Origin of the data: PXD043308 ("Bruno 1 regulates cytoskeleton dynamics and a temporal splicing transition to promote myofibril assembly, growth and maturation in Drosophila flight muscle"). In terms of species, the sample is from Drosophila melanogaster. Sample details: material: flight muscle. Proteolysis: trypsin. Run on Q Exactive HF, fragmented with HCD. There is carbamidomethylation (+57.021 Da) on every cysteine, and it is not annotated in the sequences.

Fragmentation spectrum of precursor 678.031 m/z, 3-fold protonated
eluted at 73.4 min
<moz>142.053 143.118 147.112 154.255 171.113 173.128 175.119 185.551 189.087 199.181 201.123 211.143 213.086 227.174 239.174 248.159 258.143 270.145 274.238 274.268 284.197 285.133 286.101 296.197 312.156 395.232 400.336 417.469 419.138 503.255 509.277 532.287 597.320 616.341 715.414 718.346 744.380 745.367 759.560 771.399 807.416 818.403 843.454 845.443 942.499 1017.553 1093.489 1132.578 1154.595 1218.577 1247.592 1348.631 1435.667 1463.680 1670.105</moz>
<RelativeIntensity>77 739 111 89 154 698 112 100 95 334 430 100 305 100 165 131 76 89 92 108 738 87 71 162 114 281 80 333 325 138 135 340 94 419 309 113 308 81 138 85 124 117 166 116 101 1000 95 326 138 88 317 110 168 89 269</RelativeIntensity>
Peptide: GLIISLSTDDPLQFHFTK
Chance of being right: 99%
Mods: none | Molecular formula: C94H146N22O28 | Theoretical neutral mass: 2031.0677 Da | Share of listed intensity explained: 61% | Measured neutral mass: 2031.071 Da | Order not fixed by the main ion series: G1-L2, S5-L6, S7-T8, P11-L12, Q13-F14
Marked peaks: a2 = 143.12, y1 = 147.11, b2 = 171.11, internal IS-28 = 173.13, internal ST = 189.09, internal LI-28 = 199.18, internal IS = 201.12, internal PL = 211.14, internal DP = 213.09, internal LI = 227.17, y2 = 248.16, b3 = 284.20, internal FH = 285.13, y3 = 395.23, internal STDD = 419.14, y8^2+ = 509.28, y4 = 532.29, y12^2+ = 718.35, y6 = 807.42, y14^2+ = 818.40, y8 = 1017.55, y9 = 1132.58, y10 = 1247.59